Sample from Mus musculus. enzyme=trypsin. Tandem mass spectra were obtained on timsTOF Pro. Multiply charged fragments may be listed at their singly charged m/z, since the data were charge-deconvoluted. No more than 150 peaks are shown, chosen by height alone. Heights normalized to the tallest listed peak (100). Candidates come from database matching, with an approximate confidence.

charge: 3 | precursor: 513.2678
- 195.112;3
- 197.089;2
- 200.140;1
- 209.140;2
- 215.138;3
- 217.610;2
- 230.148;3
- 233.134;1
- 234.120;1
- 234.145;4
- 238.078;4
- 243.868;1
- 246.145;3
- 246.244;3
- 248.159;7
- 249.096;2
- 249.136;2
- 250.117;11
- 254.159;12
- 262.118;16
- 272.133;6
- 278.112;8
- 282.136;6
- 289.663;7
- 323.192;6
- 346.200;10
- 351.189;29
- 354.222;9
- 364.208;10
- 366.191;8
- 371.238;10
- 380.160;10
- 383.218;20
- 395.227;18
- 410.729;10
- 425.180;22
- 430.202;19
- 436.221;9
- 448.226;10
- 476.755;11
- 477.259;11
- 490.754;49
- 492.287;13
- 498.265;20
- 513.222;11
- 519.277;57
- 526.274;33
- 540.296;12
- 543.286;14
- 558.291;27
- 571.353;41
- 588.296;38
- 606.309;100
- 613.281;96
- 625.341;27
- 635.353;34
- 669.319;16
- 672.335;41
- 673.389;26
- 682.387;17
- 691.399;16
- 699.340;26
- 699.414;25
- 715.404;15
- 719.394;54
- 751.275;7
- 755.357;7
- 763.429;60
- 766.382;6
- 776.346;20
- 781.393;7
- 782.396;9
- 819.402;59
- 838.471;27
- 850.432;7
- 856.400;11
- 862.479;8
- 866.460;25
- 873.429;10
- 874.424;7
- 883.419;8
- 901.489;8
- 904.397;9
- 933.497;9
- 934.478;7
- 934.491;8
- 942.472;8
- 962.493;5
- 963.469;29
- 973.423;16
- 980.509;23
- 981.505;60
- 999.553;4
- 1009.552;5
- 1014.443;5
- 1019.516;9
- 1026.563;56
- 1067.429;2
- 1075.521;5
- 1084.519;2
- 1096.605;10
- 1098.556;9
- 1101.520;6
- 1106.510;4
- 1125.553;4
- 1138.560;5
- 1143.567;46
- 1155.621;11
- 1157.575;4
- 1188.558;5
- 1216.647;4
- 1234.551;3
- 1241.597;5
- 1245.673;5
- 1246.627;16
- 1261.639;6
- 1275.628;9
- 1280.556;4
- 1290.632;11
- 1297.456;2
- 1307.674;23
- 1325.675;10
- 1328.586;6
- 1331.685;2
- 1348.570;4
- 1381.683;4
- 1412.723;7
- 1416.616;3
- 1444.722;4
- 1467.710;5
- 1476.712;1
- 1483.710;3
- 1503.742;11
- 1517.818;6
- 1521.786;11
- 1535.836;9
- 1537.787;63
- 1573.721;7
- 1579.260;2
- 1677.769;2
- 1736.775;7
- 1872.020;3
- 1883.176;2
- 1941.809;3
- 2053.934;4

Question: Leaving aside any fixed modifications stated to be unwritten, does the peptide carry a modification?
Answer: No, there is none to report.

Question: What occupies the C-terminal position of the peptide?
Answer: Lysine, i.e. K.

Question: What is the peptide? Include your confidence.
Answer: RPQHSLFNYFTK [99%]

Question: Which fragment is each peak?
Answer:
248.159  y2
395.227  y3
558.291  y4
672.335  y5
819.402  y6
1019.516  y8
1381.683  y11
254.159  b2
519.277  b4
606.309  b5
719.394  b6
866.460  b7
980.509  b8
490.754  b8 2+
1143.567  b9
1290.632  b10
230.148  y2-H2O
1138.560  y9-H2O
364.208  b3-H2O
588.296  b5-H2O
962.493  b8-H2O
963.469  b8-NH3
1125.553  b9-H2O
354.222  a3
691.399  a6
1537.787  precursor
425.180  int(FNY)

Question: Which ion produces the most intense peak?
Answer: The annotation at m/z 606.309 is b5, which stands for the first 5 residues (RPQHS), charge 1+.

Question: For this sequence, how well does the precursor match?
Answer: The error is -1.4 ppm, given a calculated m/z of 513.2685.

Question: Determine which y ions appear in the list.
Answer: y2, y3, y4, y5, y6, y8 and y11.